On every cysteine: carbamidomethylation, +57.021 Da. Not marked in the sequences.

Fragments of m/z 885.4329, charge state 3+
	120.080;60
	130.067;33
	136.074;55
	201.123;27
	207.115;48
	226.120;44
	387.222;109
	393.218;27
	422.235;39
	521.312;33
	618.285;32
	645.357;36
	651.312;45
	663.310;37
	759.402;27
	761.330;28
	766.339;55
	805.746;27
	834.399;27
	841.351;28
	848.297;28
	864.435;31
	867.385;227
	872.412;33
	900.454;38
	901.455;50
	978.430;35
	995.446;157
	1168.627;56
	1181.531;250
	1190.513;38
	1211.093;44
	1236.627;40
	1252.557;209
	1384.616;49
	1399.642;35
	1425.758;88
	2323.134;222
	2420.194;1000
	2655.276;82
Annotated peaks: immonium F at 120.08 | a2 at 207.12 | internal PQ at 226.12 | internal PPQVV at 521.31 | y5 at 651.31 | y6 at 766.34 | y7 at 867.39 | y8-NH3 at 978.43 | y8 at 995.45 | y9 at 1181.53 | y10 at 1252.56 | y11 at 1399.64 | y19 at 2323.13 | y20 at 2420.19
Possible sequences:
* FSPPQVVKEDKFAWQTDEEFAR	90%
PTMs: none
Elemental formula: C122H176N30O37
Monoisotopic mass: 2653.2813 Da
Error: -1.7 ppm
Explained intensity: 69%
Measured neutral mass: 2653.277 Da
Residues the ladder does not order: F1-S2, P4-K11, E18-R22

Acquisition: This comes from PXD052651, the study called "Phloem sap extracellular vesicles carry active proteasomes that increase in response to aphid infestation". The sample material stems from Cucumis melo var. momordica. Conditions of this sample: material: phloem sap extracellular vesicles. For digestion, trypsin was used. The measurements were made on TripleTOF 5600.